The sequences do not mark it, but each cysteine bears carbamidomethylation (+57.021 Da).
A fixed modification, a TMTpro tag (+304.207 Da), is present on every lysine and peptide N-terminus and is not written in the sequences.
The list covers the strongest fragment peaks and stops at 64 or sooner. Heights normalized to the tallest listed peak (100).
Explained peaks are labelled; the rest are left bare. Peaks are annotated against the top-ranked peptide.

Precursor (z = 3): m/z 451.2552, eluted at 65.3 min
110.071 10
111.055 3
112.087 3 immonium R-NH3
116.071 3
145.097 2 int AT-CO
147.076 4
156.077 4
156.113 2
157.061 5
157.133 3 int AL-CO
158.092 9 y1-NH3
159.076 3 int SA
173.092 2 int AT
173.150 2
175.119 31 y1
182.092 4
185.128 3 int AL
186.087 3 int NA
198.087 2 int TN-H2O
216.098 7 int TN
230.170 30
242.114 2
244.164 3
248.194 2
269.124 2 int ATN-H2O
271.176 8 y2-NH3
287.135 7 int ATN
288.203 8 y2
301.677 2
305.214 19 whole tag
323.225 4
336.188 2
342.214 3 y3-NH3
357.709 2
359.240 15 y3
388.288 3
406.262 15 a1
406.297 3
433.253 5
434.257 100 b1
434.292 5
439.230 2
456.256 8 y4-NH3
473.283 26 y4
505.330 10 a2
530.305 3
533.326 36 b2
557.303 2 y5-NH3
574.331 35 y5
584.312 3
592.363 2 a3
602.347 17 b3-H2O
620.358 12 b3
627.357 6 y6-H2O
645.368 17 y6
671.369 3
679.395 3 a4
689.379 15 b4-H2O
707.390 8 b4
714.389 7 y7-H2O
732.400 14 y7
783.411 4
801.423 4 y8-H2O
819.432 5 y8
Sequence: EVSSATNALR, 0.99
Formula: C50[13C]7H99N15[15N]2O20
Bonds covered: 9 of 9
Species: Homo sapiens
Neutral mass: 1350.744 Da
Stretches of unproven order: none

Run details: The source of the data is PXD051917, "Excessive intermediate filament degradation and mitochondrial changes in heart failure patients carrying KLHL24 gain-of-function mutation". Sample origin: Homo sapiens. Proteins were proteolysed with trypsin. Setup: Orbitrap Exploris 480, HCD.